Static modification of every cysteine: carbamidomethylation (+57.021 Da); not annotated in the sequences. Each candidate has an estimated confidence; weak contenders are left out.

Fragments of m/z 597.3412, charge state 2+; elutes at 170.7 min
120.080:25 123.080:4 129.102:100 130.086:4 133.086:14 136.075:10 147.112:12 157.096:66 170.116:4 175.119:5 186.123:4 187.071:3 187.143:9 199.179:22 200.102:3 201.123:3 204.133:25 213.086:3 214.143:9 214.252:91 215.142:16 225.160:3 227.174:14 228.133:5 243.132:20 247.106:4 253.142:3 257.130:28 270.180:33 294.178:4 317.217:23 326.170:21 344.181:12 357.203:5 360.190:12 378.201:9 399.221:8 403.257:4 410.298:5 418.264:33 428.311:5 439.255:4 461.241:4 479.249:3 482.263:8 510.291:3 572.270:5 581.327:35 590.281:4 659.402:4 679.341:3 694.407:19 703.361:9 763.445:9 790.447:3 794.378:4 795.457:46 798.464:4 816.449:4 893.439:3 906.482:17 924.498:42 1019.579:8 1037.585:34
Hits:
  (+43.01)-ILETLYTLGK [very strong]
Chemical formula: C55H92N12O17
Calculated monoisotopic mass: 1192.6703 Da
Error: -2.1 ppm
Taxon: Homo sapiens
Residues the ladder does not order: none
Explained peaks: a1 129.10 | b1 157.10 | y7 795.46 | y8 924.50 | y5 581.33 | y9 1037.59 | y4 418.26 | b2 270.18 | y2 204.13 | y3 317.22 | int(LET-H2O) 326.17 | int(LE) 243.13 | y6 694.41 | y8-H2O 906.48 | y1 147.11 | int(LET) 344.18 | int(TLY-H2O) 360.19 | Y immonium 136.08 | int(TLY) 378.20 | b3 399.22 | b4-H2O 482.26 | y9-H2O 1019.58 | y1-NH3 130.09 | y2-H2O 186.12 | int(TLYT) 479.25 | y9-H2O++ 510.29

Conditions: This one is from Homo sapiens. Experimental condition: run type: fraction series; strain: HEK293; material: cells; dose: 1 mg peptide; fraction: 01. enzyme=trypsin. Fragmented using HCD.